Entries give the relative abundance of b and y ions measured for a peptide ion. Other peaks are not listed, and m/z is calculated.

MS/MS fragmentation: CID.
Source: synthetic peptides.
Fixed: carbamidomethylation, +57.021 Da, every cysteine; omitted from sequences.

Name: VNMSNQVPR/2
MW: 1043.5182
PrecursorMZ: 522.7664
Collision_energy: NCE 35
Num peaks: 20
175.119 65 y(1)
214.119 322 b(2)
250.153 1 y(4)^2
272.172 999 y(2)
307.174 2 y(5)^2
345.159 126 b(3)
350.690 2 y(6)^2
371.240 250 y(3)
416.211 124 y(7)^2
432.191 58 b(4)
473.232 168 y(8)^2
499.299 94 y(4)
546.234 32 b(5)
613.342 207 y(5)
674.293 98 b(6)
700.374 541 y(6)
773.361 446 b(7)
831.414 652 y(7)
870.414 22 b(8)
945.457 26 y(8)

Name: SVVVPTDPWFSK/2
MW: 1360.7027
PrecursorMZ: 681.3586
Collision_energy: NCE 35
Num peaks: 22
234.145 5 y(2)
286.176 182 b(3)
381.213 4 y(3)
385.245 226 b(4)
482.297 7 b(5)
489.240 130 y(8)^2
538.774 76 y(9)^2
583.345 6 b(6)
588.308 66 y(10)^2
637.843 5 y(11)^2
664.345 30 y(5)
698.372 12 b(7)
779.372 8 y(6)
795.425 1 b(8)
880.420 16 y(7)
977.473 999 y(8)
981.504 4 b(9)
1076.541 108 y(9)
1128.572 14 b(10)
1175.609 52 y(10)
1215.604 6 b(11)
1274.678 1 y(11)

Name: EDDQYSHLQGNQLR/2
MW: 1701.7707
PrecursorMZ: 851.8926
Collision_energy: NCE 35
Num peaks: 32
245.077 2 b(2)
288.203 31 y(2)
360.104 16 b(3)
416.262 73 y(3)
438.162 8 b(7)^2
483.267 53 y(8)^2
488.162 33 b(4)
526.783 35 y(9)^2
530.305 88 y(4)
587.244 714 b(10)^2
587.326 714 y(5)
608.315 132 y(10)^2
644.265 5 b(11)^2
651.226 63 b(5)
672.344 289 y(11)^2
708.295 2 b(12)^2
715.385 793 y(6)
729.858 999 y(12)^2
738.258 47 b(6)
787.371 216 y(13)^2
828.469 713 y(7)
875.317 178 b(7)
965.528 483 y(8)
988.401 361 b(8)
1052.560 704 y(9)
1116.459 284 b(9)
1173.481 50 b(10)
1215.623 199 y(10)
1287.524 36 b(11)
1343.682 4 y(11)
1415.582 36 b(12)
1528.666 93 b(13)

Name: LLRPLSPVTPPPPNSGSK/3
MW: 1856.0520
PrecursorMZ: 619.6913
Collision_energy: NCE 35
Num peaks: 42
192.142 1 b(3)^2
227.175 5 b(2)
234.145 1 y(2)
291.166 1 y(3)
295.151 2 y(6)^2
297.210 3 b(5)^2
343.677 35 y(7)^2
378.198 4 y(4)
383.277 17 b(3)
389.253 50 b(7)^2
392.203 82 y(8)^2
438.787 63 b(8)^2
440.730 999 y(9)^2
480.329 52 b(4)
489.311 290 b(9)^2
491.254 327 y(10)^2
492.241 55 y(5)
537.837 64 b(10)^2
540.788 16 y(11)^2
586.364 23 b(11)^2
589.294 42 y(6)
589.314 42 y(12)^2
593.413 16 b(5)
680.445 48 b(6)
683.416 3 b(13)^2
686.347 62 y(7)
689.372 3 y(14)^2
737.899 8 y(15)^2
777.498 4 b(7)
783.400 211 y(8)
812.464 3 b(16)^2
815.949 11 y(16)^2
872.491 5 y(17)^2
876.567 168 b(8)
880.452 306 y(9)
977.614 469 b(9)
981.500 31 y(10)
1074.667 1 b(10)
1080.568 1 y(11)
1171.720 1 b(11)
1177.621 1 y(12)
1479.868 1 b(14)

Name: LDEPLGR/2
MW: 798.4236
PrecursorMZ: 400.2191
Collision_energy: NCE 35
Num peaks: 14
175.119 13 y(1)
221.642 1 y(4)^2
229.118 595 b(2)
232.140 205 y(2)
286.164 59 y(5)^2
343.677 7 y(6)^2
345.224 96 y(3)
358.161 386 b(3)
442.277 999 y(4)
455.214 11 b(4)
568.298 27 b(5)
571.320 812 y(5)
625.319 5 b(6)
686.347 175 y(6)

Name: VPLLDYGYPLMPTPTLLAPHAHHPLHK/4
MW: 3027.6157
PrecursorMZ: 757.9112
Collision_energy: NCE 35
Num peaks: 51
284.172 7 y(2)
310.213 11 b(3)
316.187 5 y(5)^2
326.179 9 y(8)^3
358.530 9 y(9)^3
382.209 3 y(10)^3
397.256 12 y(3)
423.297 9 b(4)
457.598 9 y(12)^3
491.281 3 y(13)^3
494.309 17 y(4)
523.632 109 y(14)^3
537.291 13 y(9)^2
538.324 12 b(5)
557.314 17 y(15)^3
589.665 350 y(16)^3
629.352 36 y(11)^2
633.345 104 y(17)^3
671.040 19 y(18)^3
701.387 45 b(6)
703.391 144 y(19)^3
736.418 32 y(13)^2
768.426 14 y(6)
776.753 19 y(21)^3
784.944 105 y(14)^2
831.107 16 y(22)^3
835.468 21 y(15)^2
839.464 12 y(7)
869.449 12 y(23)^3
883.994 999 y(16)^2
907.144 19 y(24)^3
915.824 21 b(25)^3
921.472 140 b(8)
949.515 137 y(17)^2
961.511 14 b(26)^3
976.522 8 y(8)
977.190 11 y(26)^3
1006.057 48 y(18)^2
1018.524 19 b(9)
1054.583 23 y(19)^2
1073.575 2 y(9)
1095.587 1 b(20)^2
1131.106 25 b(21)^2
1131.609 284 b(10)
1144.612 11 y(10)
1164.625 1 y(21)^2
1199.635 4 b(22)^2
1262.649 172 b(11)
1303.670 3 y(23)^2
1416.755 2 y(25)^2
1460.749 6 b(13)

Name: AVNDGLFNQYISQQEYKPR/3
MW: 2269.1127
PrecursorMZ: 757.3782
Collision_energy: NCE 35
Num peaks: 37
272.172 6 y(2)
282.169 1 y(4)^2
285.156 9 b(3)
346.690 1 y(5)^2
400.183 47 b(4)
400.267 47 y(3)
457.204 8 b(5)
474.749 1 y(7)^2
518.265 14 y(8)^2
563.330 10 y(4)
570.288 37 b(6)
574.807 13 y(9)^2
656.338 19 y(10)^2
692.373 2 y(5)
717.357 18 b(7)
720.367 32 y(11)^2
777.389 195 y(12)^2
820.431 1 y(6)
831.400 3 b(8)
850.923 802 y(13)^2
907.465 126 y(14)^2
935.976 429 y(15)^2
948.490 1 y(7)
959.458 4 b(9)
993.489 269 y(16)^2
999.981 2 b(17)^2
1035.522 3 y(8)
1048.508 1 b(18)^2
1050.511 999 y(17)^2
1100.045 3 y(18)^2
1122.521 1 b(10)
1148.606 2 y(9)
1235.605 3 b(11)
1311.669 1 y(10)
1322.638 1 b(12)
1439.728 1 y(11)
1578.755 1 b(14)

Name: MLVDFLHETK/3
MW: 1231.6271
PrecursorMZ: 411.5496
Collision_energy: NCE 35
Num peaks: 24
147.113 2 y(1)
189.105 1 y(3)^2
245.132 111 b(2)
248.160 27 y(2)
257.635 5 y(4)^2
314.177 1 y(5)^2
344.200 9 b(3)
377.203 6 y(3)
387.711 52 y(6)^2
428.723 2 b(7)^2
445.224 50 y(7)^2
459.227 10 b(4)
493.244 27 b(8)^2
494.759 999 y(8)^2
514.262 15 y(4)
543.768 2 b(9)^2
551.301 554 y(9)^2
606.296 5 b(5)
627.346 5 y(5)
719.380 1 b(6)
774.414 11 y(6)
856.439 1 b(7)
889.441 10 y(7)
988.510 1 y(8)

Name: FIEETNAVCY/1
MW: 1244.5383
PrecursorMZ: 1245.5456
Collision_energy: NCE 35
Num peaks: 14
390.202 11 b(3)
441.180 17 y(3)
512.217 15 y(4)
519.245 56 b(4)
620.293 33 b(5)
626.260 92 y(5)
727.308 52 y(6)
734.336 58 b(6)
805.373 339 b(7)
856.351 36 y(7)
904.441 999 b(8)
985.393 67 y(8)
1064.472 410 b(9)
1098.477 4 y(9)

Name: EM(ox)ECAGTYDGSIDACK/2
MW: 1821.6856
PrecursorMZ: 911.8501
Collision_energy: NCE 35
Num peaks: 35
277.085 25 b(2)
307.143 120 y(2)
378.181 188 y(3)
406.128 44 b(3)
433.190 1 y(8)^2
493.208 440 y(4)
514.721 5 y(9)^2
565.245 7 y(10)^2
566.159 27 b(4)
606.292 179 y(5)
629.274 6 y(12)^2
637.196 83 b(5)
693.324 125 y(6)
694.217 78 b(6)
709.290 94 y(13)^2
750.345 556 y(7)
773.811 85 y(14)^2
795.265 79 b(7)
847.329 70 y(15)^2
865.372 798 y(8)
958.328 69 b(8)
1028.435 795 y(9)
1073.355 125 b(9)
1129.483 302 y(10)
1130.376 213 b(10)
1186.505 999 y(11)
1217.409 24 b(11)
1257.542 391 y(12)
1330.493 55 b(12)
1417.572 140 y(13)
1445.520 59 b(13)
1516.557 32 b(14)
1546.615 114 y(14)
1676.587 16 b(15)
1693.650 1 y(15)

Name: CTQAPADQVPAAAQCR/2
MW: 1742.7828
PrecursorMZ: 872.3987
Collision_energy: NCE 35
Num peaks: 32
262.086 3 b(2)
335.150 15 y(2)
390.144 40 b(3)
461.181 140 b(4)
463.208 57 y(3)
534.245 112 y(4)
558.234 8 b(5)
558.267 8 y(10)^2
605.282 69 y(5)
629.271 19 b(6)
642.312 58 y(12)^2
676.320 18 y(6)
677.830 36 y(13)^2
741.860 51 y(14)^2
744.298 60 b(7)
773.372 999 y(7)
792.383 8 y(15)^2
872.357 2 b(8)
872.441 2 y(8)
971.425 477 b(9)
1000.499 74 y(9)
1068.478 6 b(10)
1115.526 52 y(10)
1139.515 56 b(11)
1186.563 14 y(11)
1210.552 94 b(12)
1281.589 58 b(13)
1283.616 593 y(12)
1354.653 84 y(13)
1409.648 34 b(14)
1482.712 10 y(14)
1569.678 21 b(15)